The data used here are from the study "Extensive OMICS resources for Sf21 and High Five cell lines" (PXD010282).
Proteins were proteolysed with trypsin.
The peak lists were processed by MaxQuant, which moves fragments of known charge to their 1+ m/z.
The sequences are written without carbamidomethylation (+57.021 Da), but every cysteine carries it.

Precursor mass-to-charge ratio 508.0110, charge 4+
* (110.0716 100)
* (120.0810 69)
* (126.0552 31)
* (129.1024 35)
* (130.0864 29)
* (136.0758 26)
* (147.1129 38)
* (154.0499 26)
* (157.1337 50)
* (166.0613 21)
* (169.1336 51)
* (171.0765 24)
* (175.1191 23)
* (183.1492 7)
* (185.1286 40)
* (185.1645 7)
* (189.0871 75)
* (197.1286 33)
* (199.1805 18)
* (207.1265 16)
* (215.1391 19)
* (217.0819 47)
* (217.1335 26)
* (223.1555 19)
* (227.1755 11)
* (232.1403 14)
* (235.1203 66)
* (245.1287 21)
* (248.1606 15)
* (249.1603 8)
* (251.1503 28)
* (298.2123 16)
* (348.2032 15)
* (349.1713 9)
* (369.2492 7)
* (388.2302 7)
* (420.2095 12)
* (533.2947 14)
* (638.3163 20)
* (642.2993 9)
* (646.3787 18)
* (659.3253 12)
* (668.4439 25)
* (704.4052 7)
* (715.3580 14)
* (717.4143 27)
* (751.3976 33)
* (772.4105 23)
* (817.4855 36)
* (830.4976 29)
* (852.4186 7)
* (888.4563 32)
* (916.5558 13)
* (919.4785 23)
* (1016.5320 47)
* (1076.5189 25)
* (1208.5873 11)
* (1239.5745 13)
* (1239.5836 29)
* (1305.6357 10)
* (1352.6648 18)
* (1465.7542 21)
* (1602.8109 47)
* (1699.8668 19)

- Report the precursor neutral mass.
  Applying (m/z − 1.00728) × 4 yields 2028.015 Da.

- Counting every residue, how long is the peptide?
  17 amino acid residues.

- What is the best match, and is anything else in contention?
  SEIPHLLYGMHLENFTK (very high, 99%)

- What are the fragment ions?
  [(110.0716, "Imm-H"), (120.0810, "Imm-F"), (129.1024, "y1-H2O"), (130.0864, "y1-NH3"), (136.0758, "Imm-Y"), (147.1129, "y1"), (189.0871, "a2"), (217.0819, "b2"), (248.1606, "y2"), (348.2032, "int IPH"), (638.3163, "y5"), (751.3976, "y6"), (888.4563, "y7"), (1076.5189, "y9"), (1239.5836, "y10"), (1352.6648, "y11"), (1465.7542, "y12"), (1602.8109, "y13"), (1699.8668, "y14")]

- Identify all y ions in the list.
  y1, y2, y5, y6, y7, y9, y10, y11, y12, y13 and y14.

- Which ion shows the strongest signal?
  For m/z 110.0716, the assignment is Imm-H: the immonium ion of histidine.